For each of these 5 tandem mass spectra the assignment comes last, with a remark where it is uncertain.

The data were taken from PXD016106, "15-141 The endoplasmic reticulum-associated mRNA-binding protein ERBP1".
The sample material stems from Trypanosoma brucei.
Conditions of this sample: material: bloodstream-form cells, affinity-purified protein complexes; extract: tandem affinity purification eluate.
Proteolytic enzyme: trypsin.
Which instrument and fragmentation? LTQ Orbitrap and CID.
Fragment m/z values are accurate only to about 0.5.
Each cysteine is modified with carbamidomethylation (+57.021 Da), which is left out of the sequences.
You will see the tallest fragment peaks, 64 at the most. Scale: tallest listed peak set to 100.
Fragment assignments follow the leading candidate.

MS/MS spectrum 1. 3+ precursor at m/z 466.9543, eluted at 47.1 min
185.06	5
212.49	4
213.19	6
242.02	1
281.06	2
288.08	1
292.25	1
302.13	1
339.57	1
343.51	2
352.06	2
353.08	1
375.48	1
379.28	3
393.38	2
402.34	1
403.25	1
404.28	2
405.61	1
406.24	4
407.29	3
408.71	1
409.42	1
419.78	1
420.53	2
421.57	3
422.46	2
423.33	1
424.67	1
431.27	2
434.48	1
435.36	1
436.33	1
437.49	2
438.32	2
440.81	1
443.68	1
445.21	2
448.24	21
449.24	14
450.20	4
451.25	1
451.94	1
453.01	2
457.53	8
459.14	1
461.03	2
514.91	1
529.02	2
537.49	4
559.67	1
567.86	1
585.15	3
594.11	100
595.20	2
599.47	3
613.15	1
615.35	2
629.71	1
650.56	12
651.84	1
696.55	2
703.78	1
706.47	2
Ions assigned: {"y9++": 537.49, "y10++ +I": 594.11, "y11++ +L": 650.56, "b2 +VL": 213.19, "a2": 185.06}
First choice: VLIRVDFNVPVK (prob. 99%)
Calculated monoisotopic mass: 1397.8395 Da | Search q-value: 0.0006

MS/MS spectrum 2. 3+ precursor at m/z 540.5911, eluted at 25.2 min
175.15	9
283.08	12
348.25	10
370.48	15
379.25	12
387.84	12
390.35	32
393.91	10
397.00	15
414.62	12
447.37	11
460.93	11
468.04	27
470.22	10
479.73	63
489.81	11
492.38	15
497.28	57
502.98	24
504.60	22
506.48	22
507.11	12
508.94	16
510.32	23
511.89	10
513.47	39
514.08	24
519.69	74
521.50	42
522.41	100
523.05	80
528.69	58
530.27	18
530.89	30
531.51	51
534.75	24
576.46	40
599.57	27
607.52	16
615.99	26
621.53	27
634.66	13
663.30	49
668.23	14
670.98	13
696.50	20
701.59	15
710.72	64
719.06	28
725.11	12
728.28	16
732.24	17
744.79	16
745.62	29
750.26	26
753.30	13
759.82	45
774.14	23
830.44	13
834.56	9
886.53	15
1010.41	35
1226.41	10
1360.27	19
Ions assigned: {"y1 +R": 175.15, "y4 +GTG": 390.35, "y5 +W": 576.46, "y6 +S": 663.30, "y7++ +E": 397.00, "y13++": 710.72, "b7++": 379.25, "b10++ +AES": 523.05, "b11++ +W": 615.99, "y11-H2O++": 599.57, "y13-H2O++": 701.59, "b7-H2O++": 370.48, "b10-H2O++": 514.08, "prec-H2O+++": 534.75}
First choice: LSGM[+15.9949]KHSAESWGTGR (prob. 90%)
Calculated monoisotopic mass: 1618.7522 Da | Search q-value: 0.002

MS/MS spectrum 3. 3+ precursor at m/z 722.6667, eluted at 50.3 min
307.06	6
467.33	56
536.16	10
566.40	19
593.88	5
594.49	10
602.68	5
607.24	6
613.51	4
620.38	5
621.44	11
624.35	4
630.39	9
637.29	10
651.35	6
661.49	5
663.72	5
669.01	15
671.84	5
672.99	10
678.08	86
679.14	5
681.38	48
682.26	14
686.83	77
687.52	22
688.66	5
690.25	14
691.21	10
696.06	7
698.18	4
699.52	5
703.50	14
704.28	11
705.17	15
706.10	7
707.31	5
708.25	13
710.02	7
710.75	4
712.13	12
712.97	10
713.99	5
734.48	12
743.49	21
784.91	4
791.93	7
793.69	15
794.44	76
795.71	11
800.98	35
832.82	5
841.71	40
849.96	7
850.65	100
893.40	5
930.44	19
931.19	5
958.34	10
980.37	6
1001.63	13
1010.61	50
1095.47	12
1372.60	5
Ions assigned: {"y2 +CK": 307.06, "y3 +C": 467.33, "y4 +V": 566.40, "y5 +D": 681.38, "y6 +L": 794.44, "y7 +V": 893.40, "y8 +S": 980.37, "y9 +D": 1095.47, "y11++ +LI": 661.49, "b9": 958.34, "b10++ +I": 536.16, "b11++ +D": 593.88, "b12++ +S": 637.29, "b13 +V": 1372.60, "b13++": 686.83, "b14++ +L": 743.49, "b15++ +D": 800.98, "b16++ +V": 850.65, "b17++ +C": 930.44, "b18++ +C": 1010.61, "b13-H2O++": 678.08, "b14-H2O++": 734.48, "b15-H2O++": 791.93, "b16-H2O++": 841.71, "b18-H2O++": 1001.63, "y5 iso1": 682.26}
First choice: GHYTEGAELIDSVLDVCCK (prob. 99%)
Calculated monoisotopic mass: 2164.9769 Da | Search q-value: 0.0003

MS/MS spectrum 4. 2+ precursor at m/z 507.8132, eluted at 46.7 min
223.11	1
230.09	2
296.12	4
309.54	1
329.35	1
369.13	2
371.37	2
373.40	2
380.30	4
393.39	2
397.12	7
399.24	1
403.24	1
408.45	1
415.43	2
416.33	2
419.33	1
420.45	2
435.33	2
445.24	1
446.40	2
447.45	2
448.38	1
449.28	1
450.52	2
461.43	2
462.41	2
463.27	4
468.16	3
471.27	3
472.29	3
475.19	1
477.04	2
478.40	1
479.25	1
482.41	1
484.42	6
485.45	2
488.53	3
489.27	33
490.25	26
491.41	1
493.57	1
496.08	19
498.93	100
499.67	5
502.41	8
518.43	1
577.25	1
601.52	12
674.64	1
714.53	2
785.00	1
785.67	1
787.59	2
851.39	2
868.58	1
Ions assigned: {"y3 +LLK": 373.40, "y4 +E": 502.41, "y5 +V": 601.52, "y4-H2O": 484.42, "b4-NH3": 397.12, "prec-H2O++": 498.93, "y4-H2O iso1": 485.45}
First choice: QTALVELLK (prob. 85%)
Calculated monoisotopic mass: 1013.6121 Da | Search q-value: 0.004

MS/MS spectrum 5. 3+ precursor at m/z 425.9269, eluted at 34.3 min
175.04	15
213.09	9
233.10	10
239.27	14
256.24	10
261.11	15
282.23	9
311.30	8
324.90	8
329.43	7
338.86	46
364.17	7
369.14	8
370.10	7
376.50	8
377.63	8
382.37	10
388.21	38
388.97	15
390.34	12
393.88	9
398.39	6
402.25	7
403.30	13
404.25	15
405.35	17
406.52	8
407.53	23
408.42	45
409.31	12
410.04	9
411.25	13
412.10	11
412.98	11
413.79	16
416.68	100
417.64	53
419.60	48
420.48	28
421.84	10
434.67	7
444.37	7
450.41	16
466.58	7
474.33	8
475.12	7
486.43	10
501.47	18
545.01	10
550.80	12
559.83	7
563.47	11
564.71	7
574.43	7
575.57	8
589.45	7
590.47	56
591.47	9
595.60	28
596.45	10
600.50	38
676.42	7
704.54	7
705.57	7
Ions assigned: {"y1 +R": 175.04, "y3 +PG": 329.43, "y5 +AT": 501.47, "y6 +V": 600.50, "y8++ +IL": 413.79, "b4": 450.41, "b5 +I": 563.47, "b6 +L": 676.42, "b6++": 338.86, "b7++ +V": 388.21}
First choice: RGVHILVATPGR (prob. 60%)